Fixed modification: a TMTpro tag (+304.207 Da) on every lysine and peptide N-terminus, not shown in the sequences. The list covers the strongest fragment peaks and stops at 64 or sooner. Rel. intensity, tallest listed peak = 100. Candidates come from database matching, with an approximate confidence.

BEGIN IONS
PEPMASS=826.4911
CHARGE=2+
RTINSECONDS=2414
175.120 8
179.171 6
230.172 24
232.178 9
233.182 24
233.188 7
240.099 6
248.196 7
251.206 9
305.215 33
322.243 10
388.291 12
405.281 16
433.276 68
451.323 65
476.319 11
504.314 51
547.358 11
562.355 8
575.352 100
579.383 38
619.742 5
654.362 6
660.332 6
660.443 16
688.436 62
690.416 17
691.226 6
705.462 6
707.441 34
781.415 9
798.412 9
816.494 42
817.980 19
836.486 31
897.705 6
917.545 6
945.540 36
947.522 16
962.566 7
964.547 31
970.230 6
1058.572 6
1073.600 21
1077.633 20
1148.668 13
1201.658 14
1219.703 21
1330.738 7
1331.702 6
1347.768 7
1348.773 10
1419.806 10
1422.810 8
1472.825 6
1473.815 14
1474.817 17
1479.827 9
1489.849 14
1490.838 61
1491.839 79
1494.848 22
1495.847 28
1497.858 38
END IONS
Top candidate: QAAIQEQQK
Estimated probability: 99%
Formula: C59[13C]14H124N16[15N]4O22; Mass error: +7.6 ppm; Intensity explained: 60%; Backbone bonds with an ion: 8 of 8; Protein: 5-azacytidine induced gene 1 (Cep131, B1AXI9); Species: Mus musculus; Observed mass: 1650.968 Da
Peaks accounted for: 575.352 [b3]; 433.276 [b1]; 451.323 [y1]; 688.436 [b4]; 504.314 [b2]; 816.494 [b5]; 579.383 [y2]; 945.540 [b6]; 707.441 [y3]; 305.215 [cleaved tag]; 836.486 [y4]; 964.547 [y5]; 1073.600 [b7]; 1219.703 [y8]; 1077.633 [y6]; 817.980 [precursor-NH3^2]; 690.416 [y3-NH3]; 660.443 [a4]; 947.522 [y5-NH3]; 405.281 [a1]; 1201.658 [b8]; 1148.668 [y7]; 476.319 [a2]; 547.358 [a3]; 562.355 [y2-NH3]; 917.545 [a6]

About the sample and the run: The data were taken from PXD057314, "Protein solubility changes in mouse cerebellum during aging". Origin (species): Mus musculus. Sample details: run type: fraction series; material: cerebellum; fraction: 64. The peptides result from digestion with trypsin. Spectra were recorded on Orbitrap Exploris 480 using HCD fragmentation.